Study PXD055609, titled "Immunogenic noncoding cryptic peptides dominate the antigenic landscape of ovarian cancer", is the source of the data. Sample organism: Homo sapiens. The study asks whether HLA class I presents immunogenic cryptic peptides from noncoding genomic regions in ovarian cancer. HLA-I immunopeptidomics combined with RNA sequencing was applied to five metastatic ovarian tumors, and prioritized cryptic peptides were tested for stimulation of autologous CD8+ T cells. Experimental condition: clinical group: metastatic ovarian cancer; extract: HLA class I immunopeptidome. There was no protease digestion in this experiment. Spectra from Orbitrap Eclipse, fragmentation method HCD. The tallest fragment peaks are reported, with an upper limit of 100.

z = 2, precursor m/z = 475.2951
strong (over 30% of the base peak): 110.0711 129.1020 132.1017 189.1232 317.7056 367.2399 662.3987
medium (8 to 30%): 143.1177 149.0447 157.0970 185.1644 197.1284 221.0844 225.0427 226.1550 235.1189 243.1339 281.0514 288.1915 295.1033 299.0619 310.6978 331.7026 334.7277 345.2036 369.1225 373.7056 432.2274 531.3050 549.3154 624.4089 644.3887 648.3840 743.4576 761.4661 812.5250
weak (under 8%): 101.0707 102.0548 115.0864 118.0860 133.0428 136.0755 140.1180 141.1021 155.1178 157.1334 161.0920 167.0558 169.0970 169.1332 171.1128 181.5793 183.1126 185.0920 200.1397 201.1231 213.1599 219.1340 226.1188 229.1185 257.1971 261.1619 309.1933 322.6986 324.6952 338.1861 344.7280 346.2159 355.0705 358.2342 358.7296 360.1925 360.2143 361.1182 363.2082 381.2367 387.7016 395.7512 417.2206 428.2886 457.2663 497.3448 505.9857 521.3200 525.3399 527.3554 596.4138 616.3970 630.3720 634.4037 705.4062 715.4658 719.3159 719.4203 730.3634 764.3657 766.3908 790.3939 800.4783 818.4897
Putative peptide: HPKSVIVGL, almost certain, 99%
PTMs: none
Chemical formula: C44H76N12O11
Theoretical neutral mass: 948.5757 Da
Bond coverage: 6 of 8
Protein match: Ubiquitin-conjugating enzyme E2 variant 3 (UEVLD, Q8IX04)
Position in protein: 119-127
Species: Homo sapiens
Order not fixed by the main ion series: K3-V5
What each peak is:
y2	189.1232
immonium H	110.0711
y1	132.1017
b6	662.3987
b6-H2O	644.3887
b2	235.1189
b7-H2O	743.4576
int(PKSVIV)	624.4089
b5	549.3154
y8	812.5250
y3	288.1915
b7	761.4661
b5-H2O	531.3050
b3-H2O	345.2036
b6^2+	331.7026
a6	634.4037
int(PKSVI)	525.3399
y2-H2O	171.1128
b8	818.4897
b8-H2O	800.4783
int(KSVI)	428.2886
a5	521.3200
b7^2+	381.2367
b6-H2O^2+	322.6986
y7	715.4658